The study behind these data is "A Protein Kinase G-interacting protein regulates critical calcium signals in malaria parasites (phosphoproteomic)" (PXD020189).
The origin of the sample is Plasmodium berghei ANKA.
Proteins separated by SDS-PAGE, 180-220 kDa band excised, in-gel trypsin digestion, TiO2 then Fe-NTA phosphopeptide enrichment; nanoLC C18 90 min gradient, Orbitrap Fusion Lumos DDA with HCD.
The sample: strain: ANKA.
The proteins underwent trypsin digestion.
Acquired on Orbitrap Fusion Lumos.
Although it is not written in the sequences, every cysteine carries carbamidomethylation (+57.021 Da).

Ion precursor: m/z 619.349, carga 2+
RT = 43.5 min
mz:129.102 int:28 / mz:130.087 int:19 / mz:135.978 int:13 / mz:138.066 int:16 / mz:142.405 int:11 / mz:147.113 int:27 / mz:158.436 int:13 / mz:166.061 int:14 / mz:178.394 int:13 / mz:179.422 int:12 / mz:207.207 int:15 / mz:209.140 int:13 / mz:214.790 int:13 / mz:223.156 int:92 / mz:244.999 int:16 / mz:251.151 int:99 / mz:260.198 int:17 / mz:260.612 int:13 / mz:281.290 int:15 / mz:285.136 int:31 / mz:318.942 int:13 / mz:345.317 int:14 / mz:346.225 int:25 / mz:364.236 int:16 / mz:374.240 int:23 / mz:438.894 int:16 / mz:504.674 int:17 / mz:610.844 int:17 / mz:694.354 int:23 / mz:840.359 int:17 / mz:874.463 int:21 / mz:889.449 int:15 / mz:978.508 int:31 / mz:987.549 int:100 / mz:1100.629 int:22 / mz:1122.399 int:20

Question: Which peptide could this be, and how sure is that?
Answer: HLLNDTVANIK [near certain]

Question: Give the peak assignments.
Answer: y1-H2O at 129.102; y1-NH3 at 130.087; y1 at 147.113; a2 at 223.156; b2 at 251.151; y2 at 260.198; b3-H2O at 346.225; b3 at 364.236; y3 at 374.240; b6 at 694.354; y8 at 874.463; b9 at 978.508; y9 at 987.549; y10 at 1100.629

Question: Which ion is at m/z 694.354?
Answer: The m/z 694.354 peak is b6, meaning the first 6 residues (HLLNDT), charge 1+.

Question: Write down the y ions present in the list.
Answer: y1, y2, y3, y8, y9 and y10.

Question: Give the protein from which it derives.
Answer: TOG domain-containing protein (PBANKA_1337500, A0A509AS96), residues 687 to 697.